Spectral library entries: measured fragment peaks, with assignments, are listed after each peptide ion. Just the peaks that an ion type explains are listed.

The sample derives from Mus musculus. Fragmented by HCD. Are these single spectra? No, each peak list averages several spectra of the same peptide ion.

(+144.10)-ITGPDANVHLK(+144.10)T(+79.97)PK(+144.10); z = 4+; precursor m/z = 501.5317
[
110.072 / 579 (immonium H)
145.107 / 404 (tag ion)
186.088 / 81 (int. AN)
230.198 / 93 (a1)
258.193 / 146 (b1)
291.216 / 367 (y1)
372.256 / 237 (y4-H3PO4++)
388.268 / 999 (y2)
416.263 / 287 (b3)
428.797 / 325 (y5-H3PO4++)
471.304 / 164 (y3-H3PO4)
477.038 / 188 (prec-H3PO4++++)
477.286 / 324 (prec-H3PO4++++ 13C)
477.539 / 201 (prec-H3PO4++++ 13C2)
497.329 / 533 (y6-H3PO4++)
525.277 / 84 (b9++)
546.867 / 121 (y7-H3PO4++)
628.343 / 655 (b5)
699.379 / 261 (b6)
813.425 / 383 (b7)
912.481 / 117 (b8)
]
ID confidence: 99%

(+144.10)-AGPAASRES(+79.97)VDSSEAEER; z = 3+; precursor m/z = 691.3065
[
145.107 / 30 (tag ion)
175.119 / 76 (y1)
188.151 / 35 (a1)
216.146 / 49 (b1)
304.161 / 120 (y2)
378.217 / 26 (b7++)
442.739 / 31 (b8++)
477.249 / 82 (b9-H3PO4++)
504.236 / 31 (y4)
512.290 / 21 (b5)
526.783 / 34 (b10-H3PO4++)
584.298 / 76 (b11-H3PO4++)
633.287 / 37 (y5)
658.646 / 999 (prec-H3PO4+++)
685.301 / 65 (prec-H2O+++)
735.852 / 28 (b14-H3PO4++)
771.372 / 33 (b15-H3PO4++)
807.347 / 101 (y7)
835.890 / 46 (b16-H3PO4++)
851.391 / 37 (y16-H3PO4++)
879.898 / 161 (y17-H3PO4++)
884.880 / 19 (b16++)
922.372 / 69 (y8)
928.877 / 33 (y17++)
929.391 / 31 (y17++ 13C)
1021.443 / 48 (y9)
]
ID confidence: 95%
Close rivals: (+144.10)-AGPAAS(+79.97)RESVDSSEAEER (5%)

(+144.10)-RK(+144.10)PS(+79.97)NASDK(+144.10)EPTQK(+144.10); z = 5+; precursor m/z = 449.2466
[
102.056 / 157 (immonium E)
145.109 / 267 (tag ion)
291.216 / 976 (y1)
309.193 / 147 (y4++)
370.252 / 143 (b4-H3PO4++)
401.262 / 210 (y2-H2O)
402.249 / 999 (y2-NH3)
419.277 / 320 (y2)
427.269 / 316 (b5-H3PO4++)
499.603 / 131 (b9+++)
509.809 / 130 (y6++)
520.324 / 140 (y3)
542.618 / 228 (b10+++)
563.816 / 278 (b8-H3PO4++)
617.376 / 134 (y4)
]
ID confidence: 95%
Close rivals: (+144.10)-RK(+144.10)PSNAS(+79.97)DK(+144.10)EPTQK(+144.10) (5%)